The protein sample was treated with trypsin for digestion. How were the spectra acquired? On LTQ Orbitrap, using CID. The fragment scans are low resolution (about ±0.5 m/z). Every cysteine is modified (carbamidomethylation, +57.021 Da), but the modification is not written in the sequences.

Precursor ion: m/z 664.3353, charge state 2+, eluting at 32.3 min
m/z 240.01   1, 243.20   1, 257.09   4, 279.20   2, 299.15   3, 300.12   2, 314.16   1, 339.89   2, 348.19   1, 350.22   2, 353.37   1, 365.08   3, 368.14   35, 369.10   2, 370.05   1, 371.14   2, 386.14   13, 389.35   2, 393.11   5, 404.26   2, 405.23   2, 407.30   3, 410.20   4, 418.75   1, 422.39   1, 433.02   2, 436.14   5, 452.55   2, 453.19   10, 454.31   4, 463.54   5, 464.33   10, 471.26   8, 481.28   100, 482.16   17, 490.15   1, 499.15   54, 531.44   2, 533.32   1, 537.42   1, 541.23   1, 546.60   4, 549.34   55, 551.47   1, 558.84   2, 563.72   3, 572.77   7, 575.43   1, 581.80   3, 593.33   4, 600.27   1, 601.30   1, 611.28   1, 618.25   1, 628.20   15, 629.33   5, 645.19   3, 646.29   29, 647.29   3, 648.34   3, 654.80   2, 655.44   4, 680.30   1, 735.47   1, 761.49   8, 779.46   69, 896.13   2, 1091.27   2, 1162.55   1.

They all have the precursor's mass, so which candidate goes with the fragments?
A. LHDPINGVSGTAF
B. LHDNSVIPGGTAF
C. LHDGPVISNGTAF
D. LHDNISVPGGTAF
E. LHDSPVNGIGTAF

D, which is LHDNISVPGGTAF. Matching the b and y ions to the spectrum gives 6 for A, 8 for B, 5 for C, 11 for D and 5 for E.

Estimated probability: 99%
Matched peaks:
  549.34 y6
  593.33 b5
  779.46 b7
  761.49 b7-H2O
  655.44 p-H2O²⁺